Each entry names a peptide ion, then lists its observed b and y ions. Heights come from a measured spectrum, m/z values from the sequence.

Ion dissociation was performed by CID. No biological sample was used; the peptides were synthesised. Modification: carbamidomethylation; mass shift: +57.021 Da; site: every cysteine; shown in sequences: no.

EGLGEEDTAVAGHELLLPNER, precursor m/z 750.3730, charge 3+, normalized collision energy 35
300.155=5 <b3>
314.674=2 <y5^2>
486.219=2 <b5>
515.257=29 <y4>
560.809=3 <y9^2>
589.320=11 <y10^2>
624.838=35 <y11^2>
628.341=18 <y5>
633.784=1 <b13^2>
674.373=17 <y12^2>
698.305=3 <b14^2>
709.891=11 <y13^2>
741.425=16 <y6>
760.415=12 <y14^2>
811.389=4 <b16^2>
817.928=44 <y15^2>
854.509=5 <y7>
867.931=5 <b17^2>
882.450=100 <y16^2>
946.971=30 <y17^2>
975.482=69 <y18^2>
983.552=10 <y8>
1001.442=2 <b10>
1032.024=4 <y19^2>
1120.611=1 <y9>

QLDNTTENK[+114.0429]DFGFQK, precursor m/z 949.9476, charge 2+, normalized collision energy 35
275.171=2 <y2>
357.177=3 <b3>
422.240=7 <y3>
471.220=1 <b4>
479.261=37 <y4>
572.267=2 <b5>
626.330=100 <y5>
637.286=2 <b10^2>
664.318=3 <y10^2>
673.315=2 <b6>
714.841=16 <y11^2>
739.331=2 <b12^2>
741.357=46 <y6>
771.863=49 <y12^2>
802.358=6 <b7>
829.376=42 <y13^2>
876.895=11 <b14^2>
885.918=4 <y14^2>
916.401=5 <b8>
983.495=17 <y7>
1097.537=44 <y8>
1158.539=8 <b9>
1226.580=25 <y9>
1273.566=15 <b10>
1327.628=25 <y10>
1420.634=7 <b11>
1428.675=9 <y11>
1477.655=2 <b12>
1542.718=10 <y12>
1624.724=4 <b13>
1657.745=3 <y13>
1752.782=1 <b14>

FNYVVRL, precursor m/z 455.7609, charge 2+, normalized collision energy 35
262.119=70 <b2>
288.203=14 <y2>
325.205=2 <y5^2>
382.227=8 <y6^2>
387.271=49 <y3>
390.214=23 <b6^2>
425.182=23 <b3>
486.340=51 <y4>
524.250=13 <b4>
623.319=6 <b5>
649.403=100 <y5>
763.446=5 <y6>
779.420=5 <b6>

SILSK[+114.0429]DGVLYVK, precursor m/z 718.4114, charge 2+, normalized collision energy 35
246.181=10 <y2>
314.207=8 <b3>
339.713=25 <y6^2>
397.226=2 <y7^2>
401.239=6 <b4>
408.217=2 <b7^2>
409.245=24 <y3>
457.751=3 <b8^2>
514.293=4 <b9^2>
518.295=14 <y8^2>
522.329=28 <y4>
561.811=44 <y9^2>
595.824=3 <b10^2>
618.353=100 <y10^2>
621.397=8 <y5>
643.377=14 <b5>
645.359=12 <b11^2>
674.895=14 <y11^2>
678.419=34 <y6>
758.404=13 <b6>
793.445=41 <y7>
815.426=9 <b7>
914.494=20 <b8>
1027.578=22 <b9>
1035.583=18 <y8>
1122.615=37 <y9>
1190.642=15 <b10>
1235.699=10 <y10>
1289.710=19 <b11>

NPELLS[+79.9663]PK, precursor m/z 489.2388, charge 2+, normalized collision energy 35
147.113=4 <y1>
212.103=9 <b2>
244.166=16 <y2>
262.628=4 <y4^2>
319.170=2 <y5^2>
341.146=16 <b3>
383.691=19 <y6^2>
411.164=66 <y3>
432.217=100 <y7^2>
454.230=19 <b4>
524.248=19 <y4>
567.314=20 <b5>
637.332=25 <y5>
734.312=4 <b6>
766.375=16 <y6>
831.365=4 <b7>
863.427=1 <y7>

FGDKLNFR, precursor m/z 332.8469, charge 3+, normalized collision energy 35
175.119=3 <y1>
205.097=9 <b2>
275.161=2 <y4^2>
322.187=8 <y2>
339.208=17 <y5^2>
396.722=64 <y6^2>
425.233=100 <y7^2>
436.230=11 <y3>
448.219=2 <b4>
549.314=10 <y4>

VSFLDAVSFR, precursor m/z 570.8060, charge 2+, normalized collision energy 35
187.108=5 <b2>
322.187=8 <y2>
334.176=9 <b3>
409.219=47 <y3>
447.260=17 <b4>
477.756=33 <y8^2>
508.288=28 <y4>
521.272=5 <y9^2>
562.287=30 <b5>
579.325=41 <y5>
633.324=11 <b6>
694.352=100 <y6>
732.393=22 <b7>
807.436=62 <y7>
819.425=2 <b8>
954.504=40 <y8>
966.493=2 <b9>
1041.536=13 <y9>

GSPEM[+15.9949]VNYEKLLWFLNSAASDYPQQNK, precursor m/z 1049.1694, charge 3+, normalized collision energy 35
371.156=4 <b4>
389.214=3 <y3>
446.712=1 <y7^2>
517.273=3 <y4>
561.265=3 <y10^2>
614.326=99 <y5>
617.260=4 <b6>
632.798=2 <b11^2>
689.340=4 <b12^2>
718.344=2 <y13^2>
731.303=2 <b7>
777.389=37 <y6>
782.379=8 <b13^2>
791.878=6 <y14^2>
855.913=6 <b14^2>
884.918=13 <y15^2>
892.416=28 <y7>
894.366=7 <b8>
912.455=15 <b15^2>
941.460=3 <y16^2>
969.477=17 <b16^2>
979.448=68 <y8>
998.002=3 <y17^2>
1012.993=23 <b17^2>
1023.409=6 <b9>
1062.050=5 <y18^2>
1084.030=25 <b19^2>
1121.522=25 <y10>
1126.571=2 <y19^2>
1127.546=17 <b20^2>
1151.504=3 <b10>
1185.060=41 <b21^2>
1208.103=4 <y20^2>
1208.554=20 <y11>
1264.588=7 <b11>
1266.591=100 <b22^2>
1314.658=5 <y22^2>
1322.597=24 <y12>
1377.672=16 <b12>
1379.147=16 <b24^2>
1388.176=4 <y23^2>
1435.681=15 <y13>
1443.176=21 <b25^2>
1452.697=3 <y24^2>
1500.198=6 <b26^2>
1501.224=19 <y25^2>
1563.751=10 <b13>
1582.750=8 <y14>
1710.820=3 <b14>
1768.829=3 <y15>
1823.904=3 <b15>

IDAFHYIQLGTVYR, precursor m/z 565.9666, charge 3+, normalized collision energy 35
229.118=25 <b2>
300.155=4 <b3>
418.735=11 <y7^2>
437.251=20 <y3>
494.748=4 <b8^2>
538.298=57 <y4>
579.801=20 <b10^2>
584.283=4 <b5>
595.320=100 <y5>
625.338=2 <y10^2>
630.325=20 <b11^2>
679.859=5 <b12^2>
698.872=5 <y11^2>
708.404=41 <y6>
734.391=29 <y12^2>
747.346=11 <b6>
761.390=5 <b13^2>
791.904=21 <y13^2>
836.462=7 <y7>
860.430=27 <b7>
988.489=45 <b8>
1101.573=5 <b9>

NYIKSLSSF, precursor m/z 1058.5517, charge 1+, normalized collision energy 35
391.198=60 <b3>
519.293=6 <b4>
540.266=2 <y5>
606.325=28 <b5>
668.361=53 <y6>
719.409=47 <b6>
781.445=36 <y7>
806.441=34 <b7>
893.473=100 <b8>
944.509=4 <y8>

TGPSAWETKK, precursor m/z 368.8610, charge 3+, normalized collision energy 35
159.076=11 <b2>
346.192=1 <y5^2>
425.227=2 <y7^2>
473.753=100 <y8^2>
502.264=19 <y9^2>
505.298=1 <y4>

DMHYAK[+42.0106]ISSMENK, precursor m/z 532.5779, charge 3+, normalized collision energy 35
261.156=4 <y2>
304.639=2 <y5^2>
348.155=18 <y6^2>
384.134=1 <b3>
390.198=8 <y3>
394.673=54 <b6^2>
404.697=6 <y7^2>
451.215=92 <b7^2>
489.750=2 <y8^2>
494.731=35 <b8^2>
521.239=100 <y4>
525.268=1 <y9^2>
538.247=2 <b9^2>
547.197=1 <b4>
603.768=4 <b10^2>
606.800=2 <y10^2>
608.271=31 <y5>
618.234=3 <b5>
668.289=6 <b11^2>
675.330=2 <y11^2>
695.303=54 <y6>
725.310=11 <b12^2>
788.340=29 <b6>
808.387=14 <y7>
901.424=13 <b7>
988.456=1 <b8>

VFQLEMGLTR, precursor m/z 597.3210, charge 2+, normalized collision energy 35
175.119=3 <y1>
247.144=19 <b2>
276.167=33 <y2>
375.203=47 <b3>
389.251=21 <y3>
446.272=71 <y4>
474.253=65 <y8^2>
488.287=26 <b4>
547.787=26 <y9^2>
577.313=66 <y5>
617.329=28 <b5>
706.355=84 <y6>
748.370=38 <b6>
805.391=14 <b7>
819.439=100 <y7>
918.475=23 <b8>
947.498=68 <y8>
1019.523=8 <b9>
1094.566=2 <y9>

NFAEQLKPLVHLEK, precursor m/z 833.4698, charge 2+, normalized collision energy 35
262.119=7 <b2>
276.155=3 <y2>
333.156=30 <b3>
389.239=23 <y3>
416.222=3 <b7^2>
418.255=3 <y7^2>
462.198=23 <b4>
482.303=10 <y8^2>
521.290=17 <b9^2>
526.298=60 <y4>
538.845=13 <y9^2>
570.824=27 <b10^2>
590.257=27 <b5>
602.874=20 <y10^2>
625.367=33 <y5>
639.354=43 <b11^2>
667.396=30 <y11^2>
695.896=50 <b12^2>
702.914=93 <y12^2>
703.341=100 <b6>
738.451=27 <y6>
760.417=87 <b13^2>
776.448=67 <y13^2>
928.489=50 <b8>
963.599=70 <y8>
1041.573=33 <b9>
1076.683=53 <y9>
1140.641=37 <b10>
1204.741=40 <y10>
1277.700=33 <b11>
1333.784=20 <y11>
1390.784=23 <b12>
1404.821=17 <y12>
1519.827=30 <b13>